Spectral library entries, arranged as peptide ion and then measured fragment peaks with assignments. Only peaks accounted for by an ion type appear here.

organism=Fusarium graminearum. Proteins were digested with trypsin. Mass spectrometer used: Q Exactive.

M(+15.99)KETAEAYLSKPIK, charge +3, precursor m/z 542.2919
129.103 | 48 (y1-H2O); 130.087 | 16 (y1-NH3); 136.076 | 100 (Imm-Y); 147.113 | 31 (y1); 357.251 | 73 (y3);
572.377 | 69 (y5); 577.265 | 18 (b5); 685.460 | 67 (y6); 706.309 | 21 (b6); 777.350 | 38 (b7);
848.526 | 27 (y7); 940.419 | 14 (b8)
Reliability: very strong

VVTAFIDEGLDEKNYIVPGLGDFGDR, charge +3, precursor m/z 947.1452
199.145 | 8 (b2); 282.182 | 5 (b3-H2O); 300.193 | 5 (b3); 320.161 | 6 (TAF internal); 353.219 | 6 (b4-H2O);
371.230 | 4 (b4); 419.227 | 5 (VTAF internal); 467.226 | 18 (y9++); 494.238 | 18 (y4); 518.298 | 5 (b5);
519.294 | 3 (KNYI internal); 666.286 | 10 (y6); 779.371 | 3 (y7); 836.391 | 13 (y8); 916.423 | 4 (y9-NH3);
933.445 | 100 (y9); 1014.493 | 3 (y10-H2O); 1032.518 | 25 (y10); 1145.595 | 8 (y11); 1235.101 | 3 (y22++);
1308.657 | 7 (y12); 1321.140 | 3 (y24++); 1422.700 | 6 (y13); 1531.770 | 3 (b14); 1694.827 | 3 (b15);
1695.836 | 4 (b15 13C)
Reliability: very strong